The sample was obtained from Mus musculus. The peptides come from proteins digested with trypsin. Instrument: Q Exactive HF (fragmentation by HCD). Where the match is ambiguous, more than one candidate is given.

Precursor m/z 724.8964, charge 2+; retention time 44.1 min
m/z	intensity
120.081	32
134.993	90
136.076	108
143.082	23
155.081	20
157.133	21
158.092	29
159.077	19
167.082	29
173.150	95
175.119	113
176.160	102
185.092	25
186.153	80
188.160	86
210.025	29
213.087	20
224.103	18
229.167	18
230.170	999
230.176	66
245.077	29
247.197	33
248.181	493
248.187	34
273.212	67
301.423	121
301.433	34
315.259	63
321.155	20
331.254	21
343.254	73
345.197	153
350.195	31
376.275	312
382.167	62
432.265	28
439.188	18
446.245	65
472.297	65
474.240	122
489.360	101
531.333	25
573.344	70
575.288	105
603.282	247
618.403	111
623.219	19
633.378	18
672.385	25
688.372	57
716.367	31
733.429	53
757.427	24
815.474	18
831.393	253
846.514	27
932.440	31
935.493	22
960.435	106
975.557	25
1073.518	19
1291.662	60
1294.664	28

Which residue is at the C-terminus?
Lysine, written K.

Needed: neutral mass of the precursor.
First m/z − 1.00728, then × 2: 1447.778 Da.

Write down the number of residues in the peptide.
Residues: 8.

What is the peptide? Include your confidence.
1. [TMT6plex]-IEDEDELK[TMT6plex] 99%

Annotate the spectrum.
mz,ion
376.275,y1
489.360,y2
618.403,y3
733.429,y4
343.254,b1
472.297,b2
716.367,b4
831.393,b5
960.435,b6
1073.518,b7
315.259,a1
688.372,a4
932.440,a6
230.170,tag ion

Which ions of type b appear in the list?
b1, b2, b4, b5, b6 and b7.

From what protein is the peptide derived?
Killer cell lectin-like receptor 3 (Klra3, Q64329), residues 181 to 188 (shared; other genes: 7).

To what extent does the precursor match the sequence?
By calculation the m/z is 724.8979, which means an error of -2.0 ppm.